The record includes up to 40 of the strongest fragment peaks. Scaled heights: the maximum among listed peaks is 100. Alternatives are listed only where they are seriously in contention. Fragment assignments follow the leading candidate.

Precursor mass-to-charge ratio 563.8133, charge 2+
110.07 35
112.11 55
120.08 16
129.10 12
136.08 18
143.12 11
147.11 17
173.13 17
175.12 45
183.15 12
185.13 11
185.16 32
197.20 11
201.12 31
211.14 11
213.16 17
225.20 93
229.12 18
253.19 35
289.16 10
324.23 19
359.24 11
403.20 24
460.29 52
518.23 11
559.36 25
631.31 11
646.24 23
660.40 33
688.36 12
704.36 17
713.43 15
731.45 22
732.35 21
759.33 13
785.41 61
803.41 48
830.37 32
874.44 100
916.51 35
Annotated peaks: y(1) = 175.12, y(3) = 359.24, y(6) = 688.36, y(7) = 785.41, b(2) = 229.12, a(2) = 201.12
Match: DLIPAEEALR
Confidence: 90%
PTMs: none
Error: +8.0 ppm
Protein: Plectin (PLEC, A0A3Q1MRS3)
Position in protein: 3954-3963
Likely also present: YSHEEIAMATVTALR/3 at m/z 564.62, with y(4) = 460.29, y(5) = 559.36, b(5) = 646.24, y(6) = 660.40, b(6) = 759.33, b(7) = 830.37

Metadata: Origin (species): Bos taurus. Rumen epithelium ground in liquid nitrogen, lysed in urea buffer, reduced, alkylated, acetone precipitated, trypsin digested and C18 desalted. Label-free nanoLC-MS/MS on a C18 column with a Q Exactive HF, data-dependent top-40 HCD. Conditions of this sample: strain: Holstein; material: rumen epithelium. Proteolytic enzyme: trypsin. Acquisition details: instrument Q Exactive HF, fragmentation HCD.